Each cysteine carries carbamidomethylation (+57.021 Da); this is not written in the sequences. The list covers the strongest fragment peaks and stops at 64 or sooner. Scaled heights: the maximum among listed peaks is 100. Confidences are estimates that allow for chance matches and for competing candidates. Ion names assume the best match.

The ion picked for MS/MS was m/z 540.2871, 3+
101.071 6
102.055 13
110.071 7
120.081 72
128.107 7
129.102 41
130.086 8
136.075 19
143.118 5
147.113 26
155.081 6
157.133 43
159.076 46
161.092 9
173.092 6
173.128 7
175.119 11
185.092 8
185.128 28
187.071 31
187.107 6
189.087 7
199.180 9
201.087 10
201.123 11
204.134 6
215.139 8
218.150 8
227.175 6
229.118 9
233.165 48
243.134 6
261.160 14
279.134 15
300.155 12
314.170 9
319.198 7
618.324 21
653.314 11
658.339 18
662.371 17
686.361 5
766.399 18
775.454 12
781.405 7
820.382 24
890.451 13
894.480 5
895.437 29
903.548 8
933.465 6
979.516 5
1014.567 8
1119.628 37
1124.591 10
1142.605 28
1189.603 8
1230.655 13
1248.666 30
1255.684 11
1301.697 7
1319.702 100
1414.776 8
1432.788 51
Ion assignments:
1319.702  y12
1432.788  y13
159.076  a2
129.102  y1-H2O
1119.628  y10
187.071  b2
1248.666  y11
147.113  y1
662.371  y6
1230.655  y11-H2O
102.055  imm(E)
300.155  b3
775.454  y7
201.123  y2-NH3
314.170  int(LAE)
130.086  y1-NH3
903.548  y8
1414.776  y13-H2O
218.150  y2
319.198  y3
1301.697  y12-H2O
Assignment: DALAETDKITLETAK
Match confidence: firm
PTMs: none
Formula: C69H119N17O27
Mass error: -4.1 ppm
Measured neutral mass: 1617.839 Da
Order not fixed by the main ion series: D1-A2, T6-D7, T10-E12

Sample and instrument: This one is from Nicotiana benthamiana. Sample details: material: leaf nuclear fractions and isolated Cajal bodies; extract: fluorescence-activated sorted nuclei and particles, crosslink reversed; method: label-free, Orbitrap Exploris 480, top20 HCD; pooled peak list. Digestion was done with trypsin. Charge deconvolution was applied to those fragments whose charge was readable.